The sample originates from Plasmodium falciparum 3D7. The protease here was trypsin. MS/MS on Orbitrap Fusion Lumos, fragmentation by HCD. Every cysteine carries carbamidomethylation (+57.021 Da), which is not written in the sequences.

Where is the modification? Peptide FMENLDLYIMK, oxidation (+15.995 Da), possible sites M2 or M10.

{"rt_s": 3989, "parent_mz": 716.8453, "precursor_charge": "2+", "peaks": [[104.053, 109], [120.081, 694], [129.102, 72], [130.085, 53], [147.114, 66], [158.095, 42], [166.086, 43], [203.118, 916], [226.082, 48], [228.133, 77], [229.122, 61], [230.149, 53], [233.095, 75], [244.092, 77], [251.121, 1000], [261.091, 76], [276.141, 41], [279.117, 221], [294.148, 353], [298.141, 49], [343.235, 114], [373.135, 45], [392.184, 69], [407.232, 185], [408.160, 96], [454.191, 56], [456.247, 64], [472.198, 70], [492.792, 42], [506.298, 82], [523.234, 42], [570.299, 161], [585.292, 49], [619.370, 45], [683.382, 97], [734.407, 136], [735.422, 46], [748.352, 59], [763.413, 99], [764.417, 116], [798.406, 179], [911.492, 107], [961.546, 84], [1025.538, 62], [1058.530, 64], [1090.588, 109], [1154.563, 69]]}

A modification at M10 accounts for b2 at 279.117, y2 at 294.148 and y3 at 407.232, whereas one at M2 does not. M10 carries the modification: FMENLDLYIM(ox)K.

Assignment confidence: very high, 99%
Peaks accounted for: 147.11 [y1] | 294.15 [y2] | 407.23 [y3] | 570.30 [y4] | 683.38 [y5] | 798.41 [y6] | 911.49 [y7] | 456.25 [y7 2+] | 1025.54 [y8] | 1154.56 [y9] | 279.12 [b2] | 408.16 [b3] | 129.10 [y1-H2O] | 130.09 [y1-NH3] | 230.15 [y2-CH4SO] | 343.24 [y3-CH4SO] | 506.30 [y4-CH4SO] | 734.41 [y6-CH4SO] | 251.12 [a2] | 226.08 [internal-EN-H2O] | 228.13 [internal-NL] | 233.10 [internal-ME-CO] | 244.09 [internal-EN] | 261.09 [internal-ME] | 392.18 [internal-DLY] | 104.05 [imm. M] | 120.08 [imm. F]